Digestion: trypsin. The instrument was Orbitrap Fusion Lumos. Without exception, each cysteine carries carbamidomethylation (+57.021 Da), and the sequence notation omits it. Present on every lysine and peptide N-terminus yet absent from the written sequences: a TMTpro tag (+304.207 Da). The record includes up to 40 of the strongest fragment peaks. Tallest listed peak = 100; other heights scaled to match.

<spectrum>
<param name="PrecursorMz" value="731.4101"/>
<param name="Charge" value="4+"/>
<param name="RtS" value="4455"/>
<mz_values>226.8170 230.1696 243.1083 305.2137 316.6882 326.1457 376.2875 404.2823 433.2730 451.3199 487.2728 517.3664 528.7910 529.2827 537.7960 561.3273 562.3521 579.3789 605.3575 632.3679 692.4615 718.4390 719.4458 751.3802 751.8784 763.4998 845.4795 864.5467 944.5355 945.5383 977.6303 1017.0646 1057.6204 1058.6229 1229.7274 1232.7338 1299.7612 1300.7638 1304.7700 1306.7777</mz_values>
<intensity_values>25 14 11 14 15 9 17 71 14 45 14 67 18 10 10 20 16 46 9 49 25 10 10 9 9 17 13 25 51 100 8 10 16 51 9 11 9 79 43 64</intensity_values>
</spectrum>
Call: QQAVNQTATSDALANQLTALQK 0.90
Elemental formula: C112[13C]14H214N32[15N]4O42
Explained intensity: 28%
Backbone bonds with an ion: 10 of 21
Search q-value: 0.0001
Order not fixed by the main ion series: V4-N5, Q6-Q16
Ions assigned:
451.3199 → y1
579.3789 → y2
692.4615 → y3
763.4998 → y4
864.5467 → y5
977.6303 → y6
433.2730 → b1
561.3273 → b2
632.3679 → b3
845.4795 → b5
562.3521 → y2-NH3
305.2137 → intact tag